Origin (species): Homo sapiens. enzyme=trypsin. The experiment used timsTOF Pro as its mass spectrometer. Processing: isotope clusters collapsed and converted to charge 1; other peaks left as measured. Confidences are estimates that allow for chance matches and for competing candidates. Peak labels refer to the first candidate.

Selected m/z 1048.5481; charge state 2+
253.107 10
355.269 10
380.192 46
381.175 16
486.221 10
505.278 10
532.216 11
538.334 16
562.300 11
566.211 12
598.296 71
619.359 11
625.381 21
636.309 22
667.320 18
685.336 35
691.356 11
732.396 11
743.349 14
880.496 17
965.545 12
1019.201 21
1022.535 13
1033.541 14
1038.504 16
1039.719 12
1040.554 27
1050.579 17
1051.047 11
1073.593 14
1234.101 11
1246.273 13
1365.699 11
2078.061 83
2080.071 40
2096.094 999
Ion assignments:
965.545: y8
380.192: b3 +LHE
598.296: b5 +AF
685.336: b6 +S
667.320: b6-H2O
2096.094: p
Match: LHEAFSPVSYQHDLALLR - tentative
Measured neutral mass: 2095.082 Da